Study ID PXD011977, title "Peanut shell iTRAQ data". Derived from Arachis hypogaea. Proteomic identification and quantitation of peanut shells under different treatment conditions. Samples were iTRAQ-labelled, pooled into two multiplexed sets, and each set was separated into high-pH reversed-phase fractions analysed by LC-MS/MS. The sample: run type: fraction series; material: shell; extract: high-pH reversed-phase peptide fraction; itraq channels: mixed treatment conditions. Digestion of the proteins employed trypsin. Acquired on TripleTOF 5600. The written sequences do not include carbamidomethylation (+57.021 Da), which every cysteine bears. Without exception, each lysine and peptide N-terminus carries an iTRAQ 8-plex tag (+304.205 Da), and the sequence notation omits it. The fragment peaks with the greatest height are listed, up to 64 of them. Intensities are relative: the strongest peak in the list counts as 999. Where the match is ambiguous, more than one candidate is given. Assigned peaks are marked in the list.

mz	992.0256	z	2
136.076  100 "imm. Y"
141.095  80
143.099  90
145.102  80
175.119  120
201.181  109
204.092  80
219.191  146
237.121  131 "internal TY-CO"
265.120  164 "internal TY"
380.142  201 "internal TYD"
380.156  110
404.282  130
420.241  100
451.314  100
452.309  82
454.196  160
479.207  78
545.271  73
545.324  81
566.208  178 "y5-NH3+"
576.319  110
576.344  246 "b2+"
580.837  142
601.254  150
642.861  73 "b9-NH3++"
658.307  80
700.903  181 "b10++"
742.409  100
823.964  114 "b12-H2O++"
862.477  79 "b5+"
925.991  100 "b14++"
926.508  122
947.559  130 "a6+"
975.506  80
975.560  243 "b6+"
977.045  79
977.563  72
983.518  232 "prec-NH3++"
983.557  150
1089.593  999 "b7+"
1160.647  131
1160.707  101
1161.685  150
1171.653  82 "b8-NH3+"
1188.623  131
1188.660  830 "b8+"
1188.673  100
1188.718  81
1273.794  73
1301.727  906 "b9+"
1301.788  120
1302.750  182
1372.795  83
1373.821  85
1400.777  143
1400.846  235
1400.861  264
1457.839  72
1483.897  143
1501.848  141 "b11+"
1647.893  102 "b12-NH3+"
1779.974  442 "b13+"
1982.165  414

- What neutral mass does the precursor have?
  Subtract 1.00728 from the m/z and multiply the result by 2: 1982.037 Da.

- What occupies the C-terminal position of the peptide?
  Asparagine, N.

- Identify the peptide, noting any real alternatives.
  RDGQTLNVLVTYDAN 99%

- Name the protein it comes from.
  Legume lectin domain-containing protein (Ahy_A09g041438, A0A445BCR7), residues 194 to 208 (not unique: other genes encoding it, 1).